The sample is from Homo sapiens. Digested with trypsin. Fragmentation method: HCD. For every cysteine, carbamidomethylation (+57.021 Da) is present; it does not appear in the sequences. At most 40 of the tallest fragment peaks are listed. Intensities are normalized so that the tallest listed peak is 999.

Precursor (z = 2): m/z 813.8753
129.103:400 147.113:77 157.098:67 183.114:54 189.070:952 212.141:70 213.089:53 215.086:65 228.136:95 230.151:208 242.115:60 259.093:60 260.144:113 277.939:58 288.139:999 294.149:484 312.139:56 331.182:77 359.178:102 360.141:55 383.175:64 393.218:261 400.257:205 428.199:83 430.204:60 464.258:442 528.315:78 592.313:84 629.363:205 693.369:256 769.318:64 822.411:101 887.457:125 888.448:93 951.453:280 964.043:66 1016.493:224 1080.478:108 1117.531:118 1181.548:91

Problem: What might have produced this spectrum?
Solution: MGVASTEEETQAVM[Oxidation]K
ID confidence: 0.99

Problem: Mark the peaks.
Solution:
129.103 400 y1-H2O
147.113 77 y1
157.098 67 int GV
183.114 54 none
189.070 952 b2
212.141 70 none
213.089 53 none
215.086 65 none
228.136 95 int GVA
230.151 208 y2-CH4SO
242.115 60 none
259.093 60 int EE
260.144 113 a3
277.939 58 none
288.139 999 b3
294.149 484 y2
312.139 56 none
331.182 77 a4
359.178 102 b4
360.141 55 int TEE
383.175 64 none
393.218 261 y3
400.257 205 y4-CH4SO
428.199 83 b5-H2O
430.204 60 none
464.258 442 y4
528.315 78 y5-CH4SO
592.313 84 y5
629.363 205 y6-CH4SO
693.369 256 y6
769.318 64 none
822.411 101 y7
887.457 125 y8-CH4SO
888.448 93 none
951.453 280 y8
964.043 66 none
1016.493 224 y9-CH4SO
1080.478 108 y9
1117.531 118 none
1181.548 91 y10